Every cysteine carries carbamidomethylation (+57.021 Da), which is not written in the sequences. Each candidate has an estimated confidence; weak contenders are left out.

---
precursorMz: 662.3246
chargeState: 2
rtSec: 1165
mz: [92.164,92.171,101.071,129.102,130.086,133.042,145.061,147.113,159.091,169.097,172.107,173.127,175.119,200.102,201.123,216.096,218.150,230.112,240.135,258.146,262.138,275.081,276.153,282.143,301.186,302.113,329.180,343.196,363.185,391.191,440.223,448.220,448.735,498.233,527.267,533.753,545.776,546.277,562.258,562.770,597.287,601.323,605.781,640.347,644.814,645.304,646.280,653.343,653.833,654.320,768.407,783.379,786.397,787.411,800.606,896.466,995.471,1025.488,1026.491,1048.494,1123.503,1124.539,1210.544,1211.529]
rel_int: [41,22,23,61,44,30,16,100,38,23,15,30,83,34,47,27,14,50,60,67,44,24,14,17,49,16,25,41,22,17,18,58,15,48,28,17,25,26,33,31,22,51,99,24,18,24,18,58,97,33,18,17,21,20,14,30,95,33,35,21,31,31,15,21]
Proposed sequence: ISGAPDKYESEK - confident
PTMs: none | Molecular formula: C57H90N14O22 | Monoisotopic mass: 1322.6354 Da | Bonds covered: 8 of 11 | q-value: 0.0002 | Protein: Myelin-associated glycoprotein (Mag, P20917) | Residues: 564-575 | Species: Mus musculus
Explained peaks: 129.102 [y1-H2O+]; 130.086 [y1-NH3+]; 147.113 [y1+]; 173.127 [a2+]; 201.123 [b2+]; 216.096 [internal SGA]; 240.135 [b3-H2O+]; 258.146 [b3+]; 276.153 [y2+]; 301.186 [a4+]; 329.180 [b4+]; 363.185 [y3+]; 498.233 [y8++]; 533.753 [y9++]; 562.258 [y10++]; 605.781 [y11++]; 783.379 [y6+]; 995.471 [y8+]; 1048.494 [b10+]; 1123.503 [y10+]; 1210.544 [y11+]

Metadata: The biological source of the sample is Mus musculus. Experimental condition: material: brain tryptic digest; dose: 100 ng peptide injected. Cleavage enzyme: trypsin. These are HCD spectra acquired on Q Exactive.